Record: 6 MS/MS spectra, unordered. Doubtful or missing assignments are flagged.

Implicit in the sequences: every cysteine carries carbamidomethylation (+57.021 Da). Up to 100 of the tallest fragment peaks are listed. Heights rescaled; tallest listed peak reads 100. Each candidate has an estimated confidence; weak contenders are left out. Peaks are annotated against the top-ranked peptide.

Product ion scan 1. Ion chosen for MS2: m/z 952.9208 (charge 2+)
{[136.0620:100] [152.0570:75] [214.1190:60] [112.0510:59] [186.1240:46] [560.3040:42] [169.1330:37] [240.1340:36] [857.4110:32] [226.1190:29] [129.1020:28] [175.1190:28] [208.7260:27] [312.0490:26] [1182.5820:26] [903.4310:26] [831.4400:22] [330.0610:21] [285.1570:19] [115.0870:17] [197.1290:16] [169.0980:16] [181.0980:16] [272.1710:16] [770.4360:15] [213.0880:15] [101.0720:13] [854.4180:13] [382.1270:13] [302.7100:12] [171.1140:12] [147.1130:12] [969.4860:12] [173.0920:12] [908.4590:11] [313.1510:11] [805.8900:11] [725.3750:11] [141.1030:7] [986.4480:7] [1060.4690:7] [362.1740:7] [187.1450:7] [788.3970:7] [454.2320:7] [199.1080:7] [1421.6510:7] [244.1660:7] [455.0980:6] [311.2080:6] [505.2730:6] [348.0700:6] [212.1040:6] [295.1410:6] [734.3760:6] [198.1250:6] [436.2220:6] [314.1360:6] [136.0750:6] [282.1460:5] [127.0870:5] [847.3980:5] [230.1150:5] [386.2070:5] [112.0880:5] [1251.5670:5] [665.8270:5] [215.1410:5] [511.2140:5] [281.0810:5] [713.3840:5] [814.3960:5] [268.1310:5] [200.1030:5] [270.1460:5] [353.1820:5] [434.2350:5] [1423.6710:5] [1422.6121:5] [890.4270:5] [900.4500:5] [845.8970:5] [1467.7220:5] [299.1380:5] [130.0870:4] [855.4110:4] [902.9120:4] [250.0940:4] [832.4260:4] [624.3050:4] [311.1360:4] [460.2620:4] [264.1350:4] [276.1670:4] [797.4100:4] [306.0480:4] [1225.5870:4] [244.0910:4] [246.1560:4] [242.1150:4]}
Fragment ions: 175.1190 (y1), 246.1560 (y2), 434.2350 (y4), 505.2730 (y5), 734.3760 (y7), 831.4400 (y8), 214.1190 (b2), 285.1570 (b3), 386.2070 (b4), 814.3960 (y8-NH3), 900.4500 (y9-H3PO4), 1421.6510 (y13-H3PO4), 268.1310 (b3-NH3), 186.1240 (a2), 101.0720 (Q immonium), 112.0880 (R-NH3 immonium), 136.0750 (Y immonium)
Putative IDs:
#1 NVATPTYCS[Phospho]PTQASTAR - good

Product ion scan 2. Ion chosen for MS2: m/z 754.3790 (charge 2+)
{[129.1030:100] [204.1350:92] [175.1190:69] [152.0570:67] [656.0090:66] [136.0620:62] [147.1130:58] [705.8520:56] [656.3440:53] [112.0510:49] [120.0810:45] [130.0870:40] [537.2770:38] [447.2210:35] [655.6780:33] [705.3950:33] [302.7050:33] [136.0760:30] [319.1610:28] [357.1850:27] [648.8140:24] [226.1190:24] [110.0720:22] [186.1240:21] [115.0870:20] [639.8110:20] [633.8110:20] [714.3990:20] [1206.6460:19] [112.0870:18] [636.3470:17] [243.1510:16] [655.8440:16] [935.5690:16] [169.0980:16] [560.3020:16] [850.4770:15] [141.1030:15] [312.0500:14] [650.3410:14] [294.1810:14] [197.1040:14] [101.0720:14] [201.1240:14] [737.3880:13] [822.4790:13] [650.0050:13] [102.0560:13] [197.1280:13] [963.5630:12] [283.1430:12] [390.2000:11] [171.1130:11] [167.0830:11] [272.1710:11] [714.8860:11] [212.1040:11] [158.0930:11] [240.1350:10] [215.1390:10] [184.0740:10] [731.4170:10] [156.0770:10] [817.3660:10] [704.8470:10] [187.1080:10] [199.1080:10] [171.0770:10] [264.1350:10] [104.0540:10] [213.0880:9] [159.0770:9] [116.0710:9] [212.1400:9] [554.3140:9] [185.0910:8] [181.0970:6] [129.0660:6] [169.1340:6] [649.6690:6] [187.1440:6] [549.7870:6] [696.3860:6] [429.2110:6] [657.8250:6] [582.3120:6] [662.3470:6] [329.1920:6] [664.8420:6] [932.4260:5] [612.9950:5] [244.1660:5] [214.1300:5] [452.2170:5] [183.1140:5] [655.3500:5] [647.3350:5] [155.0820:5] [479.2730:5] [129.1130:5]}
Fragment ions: 147.1130 (y1), 204.1350 (y2), 319.1610 (y3), 390.2000 (y4), 447.2210 (y5), 560.3020 (y6), 357.1850 (b3), 129.1030 (y1-H2O), 130.0870 (y1-NH3), 186.1240 (y2-H2O), 187.1080 (y2-NH3), 429.2110 (y5-H2O), 537.2770 (b5-H3PO4), 636.3470 (b6-H3PO4), 737.3880 (b7-H3PO4), 817.3660 (b7-H2O), 850.4770 (b8-H3PO4), 963.5630 (b9-H3PO4), 1206.6460 (b12-H3PO4), 329.1920 (a3), 705.3950 (p-H3PO4 2+), 112.0870 (R-NH3 immonium), 129.1130 (R immonium)
Putative IDs:
#1 [Acetyl]-ASRPT[Phospho]VTIIGADGK - good
#2 [Acetyl]-ASRPTVT[Phospho]IIGADGK - speculative
#3 [Acetyl]-AS[Phospho]RPTVTIIGADGK - speculative
Positional isomers that this scan does not fully resolve.

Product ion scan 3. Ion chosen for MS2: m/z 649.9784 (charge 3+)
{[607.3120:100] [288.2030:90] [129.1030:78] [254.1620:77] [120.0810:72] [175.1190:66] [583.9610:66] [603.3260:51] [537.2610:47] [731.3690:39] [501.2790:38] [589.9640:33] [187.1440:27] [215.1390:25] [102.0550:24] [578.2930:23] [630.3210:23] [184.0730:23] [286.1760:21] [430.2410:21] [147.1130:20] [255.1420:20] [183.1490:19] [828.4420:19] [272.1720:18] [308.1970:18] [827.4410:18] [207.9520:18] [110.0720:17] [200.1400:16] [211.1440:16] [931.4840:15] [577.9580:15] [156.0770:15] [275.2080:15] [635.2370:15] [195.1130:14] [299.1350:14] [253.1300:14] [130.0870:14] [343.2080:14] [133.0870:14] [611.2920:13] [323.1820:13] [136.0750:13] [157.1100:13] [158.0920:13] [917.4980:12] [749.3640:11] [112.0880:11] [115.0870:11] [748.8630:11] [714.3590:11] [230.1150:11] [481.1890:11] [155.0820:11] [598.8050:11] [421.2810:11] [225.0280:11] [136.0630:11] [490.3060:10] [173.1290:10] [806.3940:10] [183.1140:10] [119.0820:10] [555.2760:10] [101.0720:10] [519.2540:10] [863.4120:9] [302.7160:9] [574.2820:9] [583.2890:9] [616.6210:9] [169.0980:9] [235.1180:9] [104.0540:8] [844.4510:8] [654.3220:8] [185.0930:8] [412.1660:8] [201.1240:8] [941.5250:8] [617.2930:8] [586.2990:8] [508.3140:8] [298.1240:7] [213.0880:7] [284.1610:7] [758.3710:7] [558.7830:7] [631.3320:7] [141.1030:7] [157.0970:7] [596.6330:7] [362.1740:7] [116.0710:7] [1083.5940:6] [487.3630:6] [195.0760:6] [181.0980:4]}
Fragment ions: 175.1190 (y1), 272.1720 (y2), 343.2080 (y3), 430.2410 (y4), 501.2790 (y5), 630.3210 (y6), 731.3690 (y7), 844.4510 (y8), 931.4840 (y9), 299.1350 (b4), 157.1100 (y1-H2O), 158.0920 (y1-NH3), 254.1620 (y2-H2O), 255.1420 (y2-NH3), 184.0730 (b3-H2O), 412.1660 (b5-H2O), 806.3940 (b9-H3PO4), 102.0550 (E immonium), 104.0540 (M immonium), 112.0880 (R-NH3 immonium)
Putative IDs:
#1 SGGPMS[Phospho]PPILSLTEASAPR - good
#2 S[Phospho]GGPMSPPILSLTEASAPR - speculative
Positional isomers that this scan does not fully resolve.

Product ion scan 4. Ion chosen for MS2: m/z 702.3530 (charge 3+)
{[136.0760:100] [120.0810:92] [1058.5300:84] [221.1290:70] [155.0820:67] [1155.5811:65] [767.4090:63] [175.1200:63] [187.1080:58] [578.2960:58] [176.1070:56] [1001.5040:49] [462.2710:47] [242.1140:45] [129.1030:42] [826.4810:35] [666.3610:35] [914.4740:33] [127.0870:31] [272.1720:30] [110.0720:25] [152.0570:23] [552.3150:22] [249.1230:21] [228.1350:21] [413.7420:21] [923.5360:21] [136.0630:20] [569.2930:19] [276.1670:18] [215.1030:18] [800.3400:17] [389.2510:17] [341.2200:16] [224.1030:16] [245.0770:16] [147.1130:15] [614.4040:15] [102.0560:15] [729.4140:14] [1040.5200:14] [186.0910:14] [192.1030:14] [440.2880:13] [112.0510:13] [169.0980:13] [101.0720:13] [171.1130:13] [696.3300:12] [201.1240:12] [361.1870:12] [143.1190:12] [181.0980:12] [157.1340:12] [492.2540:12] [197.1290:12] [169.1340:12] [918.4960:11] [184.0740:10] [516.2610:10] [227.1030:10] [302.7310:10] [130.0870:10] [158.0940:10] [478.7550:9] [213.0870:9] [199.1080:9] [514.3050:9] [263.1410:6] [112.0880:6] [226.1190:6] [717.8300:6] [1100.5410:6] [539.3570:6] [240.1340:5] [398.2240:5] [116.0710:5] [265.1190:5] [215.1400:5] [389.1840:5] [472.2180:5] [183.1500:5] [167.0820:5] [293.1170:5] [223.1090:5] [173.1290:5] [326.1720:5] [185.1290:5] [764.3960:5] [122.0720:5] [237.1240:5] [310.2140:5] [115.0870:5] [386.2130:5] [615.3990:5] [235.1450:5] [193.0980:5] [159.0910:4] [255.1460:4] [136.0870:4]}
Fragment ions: 147.1130 (y1), 614.4040 (y5), 729.4140 (y6), 826.4810 (y7), 413.7420 (y7 2+), 923.5360 (y8), 462.2710 (y8 2+), 767.4090 (y14 2+), 800.3400 (b6), 129.1030 (y1-H2O), 130.0870 (y1-NH3), 492.2540 (b9-H3PO4 2+), 112.0880 (R-NH3 immonium), 120.0810 (F immonium)
Putative IDs:
#1 S[Phospho]FTRLDPPSTPPDITRPK - tentative
#2 SFTRLDPPST[Phospho]PPDITRPK - speculative
#3 SFT[Phospho]RLDPPSTPPDITRPK - speculative
Positional isomers that this scan does not fully resolve.

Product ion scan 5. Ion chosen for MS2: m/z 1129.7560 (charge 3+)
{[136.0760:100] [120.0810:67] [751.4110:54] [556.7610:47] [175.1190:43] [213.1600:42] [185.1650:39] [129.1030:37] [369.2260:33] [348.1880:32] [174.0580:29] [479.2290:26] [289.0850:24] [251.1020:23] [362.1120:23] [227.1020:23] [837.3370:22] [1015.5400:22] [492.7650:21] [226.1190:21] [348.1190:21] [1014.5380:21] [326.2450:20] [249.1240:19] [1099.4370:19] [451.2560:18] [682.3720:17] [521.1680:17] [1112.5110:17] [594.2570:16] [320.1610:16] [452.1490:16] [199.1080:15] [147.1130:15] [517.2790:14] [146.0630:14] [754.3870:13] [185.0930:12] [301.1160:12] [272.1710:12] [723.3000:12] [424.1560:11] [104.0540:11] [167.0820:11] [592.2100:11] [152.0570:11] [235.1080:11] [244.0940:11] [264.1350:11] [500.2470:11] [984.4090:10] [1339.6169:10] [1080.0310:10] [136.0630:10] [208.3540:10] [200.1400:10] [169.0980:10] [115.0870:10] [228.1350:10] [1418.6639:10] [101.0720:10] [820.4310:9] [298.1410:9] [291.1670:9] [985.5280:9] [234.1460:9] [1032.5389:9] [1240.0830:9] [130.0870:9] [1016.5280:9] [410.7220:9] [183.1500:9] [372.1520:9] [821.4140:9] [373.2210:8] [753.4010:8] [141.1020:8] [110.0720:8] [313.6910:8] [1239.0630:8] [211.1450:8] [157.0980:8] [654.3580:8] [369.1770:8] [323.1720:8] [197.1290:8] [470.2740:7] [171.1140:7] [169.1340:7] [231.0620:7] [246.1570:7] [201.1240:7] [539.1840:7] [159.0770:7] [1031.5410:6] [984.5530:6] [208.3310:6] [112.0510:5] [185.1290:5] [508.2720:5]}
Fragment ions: 147.1130 (y1), 234.1460 (y2), 291.1670 (y3), 348.1880 (y4), 479.2290 (y5), 594.2570 (y6), 723.3000 (y7), 837.3370 (y8), 984.4090 (y9), 1099.4370 (y10), 213.1600 (b2), 326.2450 (b3), 129.1030 (y1-H2O), 130.0870 (y1-NH3), 185.1650 (a2), 244.0940 (internal-GAD), 301.1160 (internal-GGAD), 104.0540 (M immonium), 120.0810 (F immonium)
Putative IDs:
#1 VILAGGADVDDDS[Phospho]EDDDDDFEDFNEDMGGSK - good

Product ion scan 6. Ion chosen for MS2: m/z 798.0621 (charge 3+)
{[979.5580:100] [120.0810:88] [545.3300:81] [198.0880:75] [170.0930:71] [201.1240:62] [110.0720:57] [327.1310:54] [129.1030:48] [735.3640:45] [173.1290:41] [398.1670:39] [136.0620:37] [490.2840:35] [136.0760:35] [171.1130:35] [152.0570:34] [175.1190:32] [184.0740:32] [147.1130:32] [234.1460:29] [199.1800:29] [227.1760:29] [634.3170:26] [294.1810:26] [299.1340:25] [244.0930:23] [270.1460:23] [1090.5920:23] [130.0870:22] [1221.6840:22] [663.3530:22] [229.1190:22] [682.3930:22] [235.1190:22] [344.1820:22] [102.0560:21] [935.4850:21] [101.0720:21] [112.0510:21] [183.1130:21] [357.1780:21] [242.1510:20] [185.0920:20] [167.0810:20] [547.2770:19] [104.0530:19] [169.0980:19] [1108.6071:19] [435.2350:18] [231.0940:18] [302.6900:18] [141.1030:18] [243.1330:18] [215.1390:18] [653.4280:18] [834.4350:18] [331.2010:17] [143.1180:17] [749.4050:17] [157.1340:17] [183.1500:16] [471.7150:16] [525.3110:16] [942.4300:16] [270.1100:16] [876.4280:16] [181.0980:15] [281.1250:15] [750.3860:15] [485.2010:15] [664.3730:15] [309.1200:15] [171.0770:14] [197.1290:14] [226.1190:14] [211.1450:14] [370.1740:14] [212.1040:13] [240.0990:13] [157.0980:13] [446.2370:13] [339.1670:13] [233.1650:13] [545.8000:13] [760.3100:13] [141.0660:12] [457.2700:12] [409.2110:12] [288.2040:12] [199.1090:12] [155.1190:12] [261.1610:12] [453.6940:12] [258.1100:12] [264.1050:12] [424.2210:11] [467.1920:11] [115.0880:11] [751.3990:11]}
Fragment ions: 147.1130 (y1), 234.1460 (y2), 545.3300 (y5), 682.3930 (y6), 979.5580 (y9), 490.2840 (y9 2+), 1108.6071 (y10), 1221.6840 (y11), 129.1030 (y1-H2O), 130.0870 (y1-NH3), 664.3730 (y6-H2O), 1090.5920 (y10-H2O), 545.8000 (y10-H2O 2+), 198.0880 (b3-H3PO4), 327.1310 (b4-H3PO4), 398.1670 (b5-H3PO4), 485.2010 (b6-H3PO4), 760.3100 (b9-H3PO4), 435.2350 (internal-PSIH), 102.0560 (E immonium), 110.0720 (H immonium)
Putative IDs:
#1 GS[Phospho]AEASTSSISLLEPSIHPTISK - tentative
#2 GSAEASTSSIS[Phospho]LLEPSIHPTISK - tentative
#3 GSAEASTSS[Phospho]ISLLEPSIHPTISK - speculative
Positional isomers that this scan does not fully resolve.

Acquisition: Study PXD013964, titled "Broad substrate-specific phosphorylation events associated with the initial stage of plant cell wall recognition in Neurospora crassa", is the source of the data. Species: Neurospora crassa. Digest: trypsin. Which instrument? Q Exactive.